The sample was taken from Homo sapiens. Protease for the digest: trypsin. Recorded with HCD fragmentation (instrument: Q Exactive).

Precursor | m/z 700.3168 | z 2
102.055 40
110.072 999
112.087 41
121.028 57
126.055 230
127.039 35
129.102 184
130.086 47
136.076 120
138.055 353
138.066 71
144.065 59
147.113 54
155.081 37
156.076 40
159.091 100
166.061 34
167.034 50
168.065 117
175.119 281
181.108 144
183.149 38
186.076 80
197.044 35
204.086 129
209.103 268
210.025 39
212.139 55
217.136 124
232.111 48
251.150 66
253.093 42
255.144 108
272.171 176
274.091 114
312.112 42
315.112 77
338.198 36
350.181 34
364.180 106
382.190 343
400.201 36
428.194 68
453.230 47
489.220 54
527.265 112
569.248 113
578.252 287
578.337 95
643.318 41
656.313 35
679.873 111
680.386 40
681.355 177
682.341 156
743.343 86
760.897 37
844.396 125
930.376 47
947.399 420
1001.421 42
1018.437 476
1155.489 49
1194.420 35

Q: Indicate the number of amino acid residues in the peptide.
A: The peptide has 13 residues.

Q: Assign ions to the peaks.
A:
| m/z | ion |
|---|---|
| 175.119 | y1 |
| 527.265 | y5 |
| 656.313 | y6 |
| 743.343 | y7 |
| 844.396 | y8 |
| 947.399 | y9 |
| 1018.437 | y10 |
| 1155.489 | y11 |
| 578.252 | y11++ |
| 382.190 | b3 |
| 453.230 | b4 |
| 930.376 | b9 |
| 1001.421 | y10-NH3 |
| 569.248 | y11-H2O++ |
| 364.180 | b3-H2O |
| 217.136 | a2 |
| 181.108 | int. HA-CO |
| 209.103 | int. HA |
| 251.150 | int. LH |
| 312.112 | int. HAC |
| 102.055 | Imm-E |
| 110.072 | Imm-H |
| 112.087 | Imm-R-NH3 |

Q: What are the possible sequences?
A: MLHACTSEGSAHR (0.99)

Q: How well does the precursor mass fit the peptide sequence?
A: The error is +4.1 ppm, given a calculated m/z of 700.3139.

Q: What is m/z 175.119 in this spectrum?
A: m/z 175.119 = y1; the last residue (R), charge 1+.

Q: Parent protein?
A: Hepatocyte growth factor activator serine protease (HGFAC, Q04756), residues 118 to 130.